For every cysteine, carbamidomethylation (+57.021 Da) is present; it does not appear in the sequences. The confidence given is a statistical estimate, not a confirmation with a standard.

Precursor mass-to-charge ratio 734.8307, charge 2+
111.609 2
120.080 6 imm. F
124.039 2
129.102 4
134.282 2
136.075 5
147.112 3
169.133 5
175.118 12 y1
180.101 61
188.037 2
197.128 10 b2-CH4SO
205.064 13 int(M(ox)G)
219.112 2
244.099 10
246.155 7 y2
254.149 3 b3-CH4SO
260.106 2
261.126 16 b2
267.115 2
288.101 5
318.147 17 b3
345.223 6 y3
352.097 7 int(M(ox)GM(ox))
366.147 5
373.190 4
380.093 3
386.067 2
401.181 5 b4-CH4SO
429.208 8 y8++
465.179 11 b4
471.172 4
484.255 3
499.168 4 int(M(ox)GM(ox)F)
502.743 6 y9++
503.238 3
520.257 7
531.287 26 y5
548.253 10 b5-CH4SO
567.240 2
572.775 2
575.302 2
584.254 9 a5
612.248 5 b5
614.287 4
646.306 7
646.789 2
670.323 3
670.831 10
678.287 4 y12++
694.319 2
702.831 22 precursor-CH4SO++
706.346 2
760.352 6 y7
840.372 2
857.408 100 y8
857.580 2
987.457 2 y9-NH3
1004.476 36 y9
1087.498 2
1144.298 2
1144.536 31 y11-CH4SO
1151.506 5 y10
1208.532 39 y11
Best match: LM(ox)GM(ox)FPNDGEVAR, very strong, 99%
Modifications: oxidation on M2 and oxidation on M4
Formula: C61H97N17O21S2
Precursor mass error: -1.2 ppm
Bonds covered: 10 of 12
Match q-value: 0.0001
Source protein: NADH-ubiquinone oxidoreductase 21kDa subunit N-terminal domain-containing protein (MARPO_0008s0024, A0A2R6XMI3)
Location: 82-94
Protein's organism: Marchantia polymorpha
Order taken from the database: N7-D8, G9-E10

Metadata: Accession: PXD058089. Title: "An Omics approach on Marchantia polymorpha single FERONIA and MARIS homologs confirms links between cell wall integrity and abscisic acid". Species: Marchantia polymorpha. Experimental condition: run type: fraction series; material: thallus with rhizoids; pooled conditions: Tak-1, Tak-2, Mpfer-1, Mpmri-1; extract: strong cation exchange fractionation; fraction: SCX fraction 5. enzyme=trypsin. Instrument = Q Exactive Plus; fragmentation = HCD.